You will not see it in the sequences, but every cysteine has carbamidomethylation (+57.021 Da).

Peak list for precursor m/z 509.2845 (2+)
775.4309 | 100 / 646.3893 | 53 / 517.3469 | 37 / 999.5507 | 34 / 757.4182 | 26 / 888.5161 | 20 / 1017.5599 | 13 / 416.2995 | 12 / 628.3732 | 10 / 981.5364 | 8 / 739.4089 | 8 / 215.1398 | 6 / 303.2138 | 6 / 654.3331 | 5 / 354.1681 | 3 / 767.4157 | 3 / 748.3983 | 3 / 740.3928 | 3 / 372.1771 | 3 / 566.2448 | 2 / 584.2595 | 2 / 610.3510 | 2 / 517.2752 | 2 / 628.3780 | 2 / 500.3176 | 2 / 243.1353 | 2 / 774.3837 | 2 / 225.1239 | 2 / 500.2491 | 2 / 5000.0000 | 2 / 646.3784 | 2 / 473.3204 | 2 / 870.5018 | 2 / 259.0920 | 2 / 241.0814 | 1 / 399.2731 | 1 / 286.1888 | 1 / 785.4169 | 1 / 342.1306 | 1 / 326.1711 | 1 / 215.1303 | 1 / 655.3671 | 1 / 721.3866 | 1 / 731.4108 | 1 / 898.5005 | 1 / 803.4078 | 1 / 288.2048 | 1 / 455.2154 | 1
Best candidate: ELEETLKR
Probability: 0.99
Competing matches: none in contention
Chemical formula: C43H76N12O16 | Calculated mass: 1016.5502 Da | Precursor mass error: +4.1 ppm | Explained intensity: 74% | Bond coverage: 6 of 7 | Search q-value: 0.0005 | Measured neutral mass: 1016.554 Da | Order not shown by the fragments: K7-R8
Annotated peaks: 303.2138: y2+ +KR, 416.2995: y3+ +L, 517.3469: y4+ +T, 646.3893: y5+ +E, 775.4309: y6+ +E, 888.5161: y7+ +L, 243.1353: b2+ +EL, 372.1771: b3+ +E, 286.1888: y2-NH3+, 399.2731: y3-NH3+, 500.3176: y4-NH3+, 628.3780: y5-H2O+, 757.4182: y6-H2O+, 870.5018: y7-H2O+, 225.1239: b2-H2O+, 354.1681: b3-H2O+, 584.2595: b5-H2O+, 215.1398: a2+, 1017.5599: parent+, 241.0814: EE-H2O internal, 259.0920: EE internal

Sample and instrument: The sample under study is from Adineta vaga. Conditions of this sample: material: whole animal soluble protein extract. enzyme=trypsin. Measured on timsTOF Pro.